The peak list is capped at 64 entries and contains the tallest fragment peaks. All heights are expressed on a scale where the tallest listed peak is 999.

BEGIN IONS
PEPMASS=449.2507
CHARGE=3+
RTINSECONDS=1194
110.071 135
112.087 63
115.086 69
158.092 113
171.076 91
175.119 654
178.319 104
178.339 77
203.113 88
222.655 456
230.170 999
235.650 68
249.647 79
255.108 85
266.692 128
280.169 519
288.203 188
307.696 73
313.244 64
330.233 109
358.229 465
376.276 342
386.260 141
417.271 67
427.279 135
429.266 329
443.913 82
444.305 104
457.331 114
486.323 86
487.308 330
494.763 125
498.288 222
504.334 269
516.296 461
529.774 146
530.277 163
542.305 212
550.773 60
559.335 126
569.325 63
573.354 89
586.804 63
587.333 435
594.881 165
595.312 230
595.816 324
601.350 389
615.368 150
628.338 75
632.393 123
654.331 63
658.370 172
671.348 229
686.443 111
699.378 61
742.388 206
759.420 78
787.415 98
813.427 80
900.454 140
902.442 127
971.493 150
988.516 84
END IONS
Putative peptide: (+229.16)-QASAAEDRIR 0.99
Formula: C52[13C]4H97N18[15N]O19; Precursor error: -0.7 ppm; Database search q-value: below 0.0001
Peak identities: 175.119 (y1), 288.203 (y2), 444.305 (y3), 222.655 (y3++), 559.335 (y4), 280.169 (y4++), 759.420 (y6), 988.516 (y9), 494.763 (y9++), 358.229 (b1), 429.266 (b2), 516.296 (b3), 587.333 (b4), 658.370 (b5), 787.415 (b6), 902.442 (b7), 529.774 (b8++), 158.092 (y1-NH3), 427.279 (y3-NH3), 542.305 (y4-NH3), 671.348 (y5-NH3), 742.388 (y6-NH3), 813.427 (y7-NH3), 900.454 (y8-NH3), 971.493 (y9-NH3), 498.288 (b3-H2O), 569.325 (b4-H2O), 330.233 (a1), 112.087 (imm R-NH3), 230.170 (cleaved tag), 530.277 (b8++ M+1)

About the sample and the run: Sample origin: Homo sapiens. Experimental condition: material: cultured cells. Enzymatic digestion was performed using trypsin. How were the spectra acquired? On Orbitrap Fusion Lumos, using HCD.